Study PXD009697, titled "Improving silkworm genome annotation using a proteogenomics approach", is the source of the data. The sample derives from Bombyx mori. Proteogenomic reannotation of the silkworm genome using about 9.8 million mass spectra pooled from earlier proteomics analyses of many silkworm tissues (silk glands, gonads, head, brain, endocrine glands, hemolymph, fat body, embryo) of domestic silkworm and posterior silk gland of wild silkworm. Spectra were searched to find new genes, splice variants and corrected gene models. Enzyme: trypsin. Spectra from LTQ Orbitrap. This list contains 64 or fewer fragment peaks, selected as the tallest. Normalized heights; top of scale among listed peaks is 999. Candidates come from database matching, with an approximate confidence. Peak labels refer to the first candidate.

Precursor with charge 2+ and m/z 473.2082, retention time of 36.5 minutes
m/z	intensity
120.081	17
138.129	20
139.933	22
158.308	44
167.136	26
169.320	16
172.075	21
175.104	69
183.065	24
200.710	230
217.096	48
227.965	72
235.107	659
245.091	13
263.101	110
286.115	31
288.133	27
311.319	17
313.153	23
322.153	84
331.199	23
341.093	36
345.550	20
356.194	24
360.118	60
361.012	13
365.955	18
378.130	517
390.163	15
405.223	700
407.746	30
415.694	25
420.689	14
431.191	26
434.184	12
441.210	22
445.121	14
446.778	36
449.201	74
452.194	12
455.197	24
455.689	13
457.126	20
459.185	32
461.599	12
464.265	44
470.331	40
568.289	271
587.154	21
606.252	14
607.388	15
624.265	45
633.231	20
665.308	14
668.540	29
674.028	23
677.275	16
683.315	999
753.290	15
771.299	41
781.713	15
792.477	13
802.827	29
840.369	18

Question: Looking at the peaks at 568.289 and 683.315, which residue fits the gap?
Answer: Here the gap is 115.026, a match for aspartate (D) with its residue mass of 115.027.

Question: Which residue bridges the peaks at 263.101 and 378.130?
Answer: The peaks are 115.029 apart, matching aspartate (D) with residue mass 115.027.

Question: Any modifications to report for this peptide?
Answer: Affirmative: oxidation on M6.

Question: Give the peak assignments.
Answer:
120.081,imm. F
235.107,a2
245.091,b2-H2O
263.101,b2
322.153,y2
360.118,b3-H2O
378.130,b3
405.223,y3-CH4SO
415.694,y6^2+
441.210,precursor-CH4SO^2+
452.194,y3-NH3
459.185,b4-H2O
568.289,y4
606.252,b5-H2O
624.265,b5
665.308,y5-H2O
683.315,y5
753.290,b6-H2O
771.299,b6

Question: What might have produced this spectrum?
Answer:
* DFDVFM[+15.9949]R [95%]

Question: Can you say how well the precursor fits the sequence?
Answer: Referenced to the computed m/z of 473.2104, the error is -4.6 ppm.

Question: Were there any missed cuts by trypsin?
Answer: Missed sites: 0.

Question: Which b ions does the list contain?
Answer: b2, b3, b5 and b6.

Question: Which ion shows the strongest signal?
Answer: Assignment for m/z 683.315: y5, i.e. the last 5 residues (DVFMR), charge 1+.